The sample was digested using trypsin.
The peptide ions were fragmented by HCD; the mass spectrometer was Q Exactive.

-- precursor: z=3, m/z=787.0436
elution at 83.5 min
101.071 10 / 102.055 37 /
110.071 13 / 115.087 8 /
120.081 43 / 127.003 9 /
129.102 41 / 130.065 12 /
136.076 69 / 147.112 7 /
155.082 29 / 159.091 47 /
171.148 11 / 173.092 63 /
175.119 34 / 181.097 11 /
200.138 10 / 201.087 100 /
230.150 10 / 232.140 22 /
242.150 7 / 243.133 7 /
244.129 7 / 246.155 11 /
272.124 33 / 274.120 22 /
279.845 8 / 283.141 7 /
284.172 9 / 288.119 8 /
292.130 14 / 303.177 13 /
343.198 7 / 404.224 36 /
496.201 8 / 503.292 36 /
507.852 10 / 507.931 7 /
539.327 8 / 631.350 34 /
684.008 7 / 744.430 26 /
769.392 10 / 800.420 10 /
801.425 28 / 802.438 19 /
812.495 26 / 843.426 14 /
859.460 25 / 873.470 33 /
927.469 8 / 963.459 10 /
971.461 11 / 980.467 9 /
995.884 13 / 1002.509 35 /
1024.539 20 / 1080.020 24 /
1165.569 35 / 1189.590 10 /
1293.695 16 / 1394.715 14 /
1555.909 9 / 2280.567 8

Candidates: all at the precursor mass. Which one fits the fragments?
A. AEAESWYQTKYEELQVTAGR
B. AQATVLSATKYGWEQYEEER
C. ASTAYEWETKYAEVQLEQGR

A, sequence AEAESWYQTKYEELQVTAGR.

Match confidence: secure
Assigned peaks: 101.07 immonium Q, 102.06 immonium E, 136.08 immonium Y, 159.09 immonium W, 173.09 a2, 175.12 y1, 201.09 b2, 230.15 internal TK, 232.14 y2, 242.15 internal LQ, 243.13 internal EL, 244.13 a3, 272.12 b3, 274.12 internal SW, 288.12 internal AES, 292.13 internal YQ, 303.18 y3, 404.22 y4, 503.29 y5, 631.35 y6, 744.43 y7, 843.43 y14++, 873.47 y8, 927.47 y15-H2O++, 971.46 y16-NH3++, 1002.51 y9, 1080.02 y18++, 1165.57 y10, 1394.72 y12